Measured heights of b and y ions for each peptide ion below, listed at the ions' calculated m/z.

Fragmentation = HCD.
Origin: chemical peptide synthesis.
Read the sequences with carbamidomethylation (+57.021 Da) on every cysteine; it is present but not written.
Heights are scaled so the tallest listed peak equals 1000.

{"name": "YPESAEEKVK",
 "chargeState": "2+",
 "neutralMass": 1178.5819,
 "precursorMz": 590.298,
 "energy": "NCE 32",
 "msms": {"147.113": [80, "y1+"], "246.181": [40, "y2+"], "261.123": [100, "b2+"], "374.276": [40, "y3+"], "390.166": [50, "b3+"], "460.240": [20, "y8++"], "477.198": [10, "b4+"], "503.319": [40, "y4+"], "508.767": [1000, "y9++"], "632.361": [40, "y5+"], "677.278": [10, "b6+"], "703.398": [70, "y6+"], "790.430": [250, "y7+"], "806.320": [20, "b7+"], "919.473": [250, "y8+"], "934.415": [30, "b8+"], "1016.526": [110, "y9+"], "1033.484": [30, "b9+"]}}

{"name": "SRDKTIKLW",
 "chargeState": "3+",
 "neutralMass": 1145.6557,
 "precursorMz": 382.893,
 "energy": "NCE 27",
 "msms": {"205.097": [400, "y1+"], "223.642": [10, "y3++"], "244.140": [160, "b2+"], "280.184": [40, "y4++"], "294.659": [240, "b5++"], "318.181": [230, "y2+"], "330.708": [80, "y5++"], "351.201": [20, "b6++"], "359.167": [360, "b3+"], "394.755": [50, "y6++"], "415.248": [350, "b7++"], "446.276": [570, "y3+"], "471.790": [540, "b8++"], "487.262": [1000, "b4+"], "559.360": [450, "y4+"], "588.310": [50, "b5+"], "660.408": [120, "y5+"], "701.394": [180, "b6+"], "829.489": [50, "b7+"]}}

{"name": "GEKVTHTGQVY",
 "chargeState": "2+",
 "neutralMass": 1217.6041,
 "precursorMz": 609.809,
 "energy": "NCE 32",
 "msms": {"182.081": [350, "y1+"], "187.071": [140, "b2+"], "281.150": [270, "y2+"], "315.166": [60, "b3+"], "326.674": [20, "b6++"], "377.198": [60, "b7++"], "405.709": [60, "b8++"], "409.208": [10, "y3+"], "414.235": [410, "b4+"], "469.738": [1000, "b9++"], "515.282": [70, "b5+"], "516.777": [80, "y9++"], "519.272": [490, "b10++"], "567.277": [30, "y5+"], "652.341": [140, "b6+"], "704.336": [90, "y6+"], "753.389": [90, "b7+"], "805.384": [150, "y7+"], "810.410": [70, "b8+"], "904.452": [160, "y8+"], "938.469": [340, "b9+"], "1032.547": [70, "y9+"], "1037.537": [110, "b10+"]}}

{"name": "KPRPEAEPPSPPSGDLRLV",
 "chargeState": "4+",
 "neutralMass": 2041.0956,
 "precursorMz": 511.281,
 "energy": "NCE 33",
 "msms": {"118.086": [60, "y1+"], "340.198": [30, "b6++"], "382.256": [20, "b3+"], "387.271": [20, "y3+"], "396.212": [70, "b11+++"], "404.719": [290, "b7++"], "428.748": [260, "y8++"], "453.246": [930, "b8++"], "477.274": [1000, "y9++"], "479.309": [10, "b4+"], "500.355": [400, "y4+"], "501.772": [320, "b9++"], "545.288": [970, "b10++"], "593.814": [20, "b11++"], "608.352": [20, "b5+"], "615.382": [30, "y5+"], "672.404": [120, "y6+"], "679.389": [30, "b6+"], "759.436": [270, "y7+"], "808.431": [390, "b7+"], "856.489": [590, "y8+"], "905.484": [30, "b8+"], "953.541": [20, "y9+"]}}

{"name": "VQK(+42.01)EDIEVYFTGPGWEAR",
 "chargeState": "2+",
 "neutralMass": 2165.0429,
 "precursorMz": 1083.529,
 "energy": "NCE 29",
 "msms": {"175.119": [80, "y1+"], "228.134": [190, "b2+"], "246.156": [180, "y2+"], "375.199": [140, "y3+"], "398.240": [460, "b3+"], "527.282": [130, "b4+"], "561.278": [30, "y4+"], "642.309": [180, "b5+"], "715.352": [330, "y6+"], "755.393": [140, "b6+"], "772.374": [660, "y7+"], "873.421": [530, "y8+"], "884.436": [130, "b7+"], "983.504": [90, "b8+"], "1020.490": [700, "y9+"], "1183.553": [1000, "y10+"], "1282.621": [380, "y11+"], "1411.664": [500, "y12+"], "1524.748": [120, "y13+"], "1639.775": [110, "y14+"], "1768.818": [100, "y15+"]}}

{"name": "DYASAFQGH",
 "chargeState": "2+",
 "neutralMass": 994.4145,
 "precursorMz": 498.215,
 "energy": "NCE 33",
 "msms": {"156.077": [1000, "y1+"], "213.098": [240, "y2+"], "279.098": [300, "b2+"], "341.157": [90, "y3+"], "350.135": [50, "b3+"], "437.167": [10, "b4+"], "488.225": [120, "y4+"], "559.262": [90, "y5+"], "646.294": [170, "y6+"], "717.331": [160, "y7+"]}}

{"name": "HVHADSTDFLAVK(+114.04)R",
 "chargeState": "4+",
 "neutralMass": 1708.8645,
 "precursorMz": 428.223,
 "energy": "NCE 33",
 "msms": {"175.119": [150, "y1+"], "187.600": [10, "b3++"], "237.135": [40, "b2+"], "258.666": [20, "y3++"], "280.632": [120, "b5++"], "294.185": [30, "y4++"], "324.148": [90, "b6++"], "374.194": [40, "b3+"], "374.672": [30, "b7++"], "417.257": [260, "y2+"], "432.186": [1000, "b8++"], "445.231": [30, "b4+"], "505.720": [110, "b9++"], "516.325": [470, "y3+"], "560.258": [80, "b5+"], "562.262": [20, "b10++"], "587.362": [910, "y4+"], "647.290": [30, "b6+"], "700.446": [90, "y5+"], "748.337": [20, "b7+"], "863.364": [620, "b8+"], "1010.433": [110, "b9+"]}}

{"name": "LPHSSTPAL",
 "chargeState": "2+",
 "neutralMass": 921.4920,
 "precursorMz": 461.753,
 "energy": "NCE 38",
 "msms": {"132.102": [1000, "y1+"], "203.139": [120, "y2+"], "211.144": [150, "b2+"], "300.192": [300, "y3+"], "348.203": [320, "b3+"], "360.687": [30, "b7++"], "435.235": [210, "b4+"], "522.267": [90, "b5+"], "575.304": [20, "y6+"], "623.315": [470, "b6+"], "720.367": [10, "b7+"], "791.405": [70, "b8+"]}}

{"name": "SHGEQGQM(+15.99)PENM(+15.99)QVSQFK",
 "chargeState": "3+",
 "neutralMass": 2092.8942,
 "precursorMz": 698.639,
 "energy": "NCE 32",
 "msms": {"147.113": [130, "y1+"], "225.098": [490, "b2+"], "282.120": [40, "b3+"], "294.181": [340, "y2+"], "298.625": [120, "b6++"], "362.654": [250, "b7++"], "411.162": [230, "b4+"], "422.240": [70, "y3+"], "436.172": [300, "b8++"], "442.221": [20, "y7++"], "499.242": [70, "y8++"], "509.272": [590, "y4+"], "539.221": [280, "b5+"], "596.242": [270, "b6+"], "606.241": [20, "b11++"], "608.340": [200, "y5+"], "612.290": [590, "y10++"], "679.759": [80, "b12++"], "724.301": [1000, "b7+"], "736.399": [200, "y6+"], "743.788": [40, "b13++"], "871.336": [730, "b8+"], "883.434": [170, "y7+"], "997.477": [380, "y8+"], "1097.432": [70, "b10+"], "1126.520": [100, "y9+"], "1223.573": [570, "y10+"]}}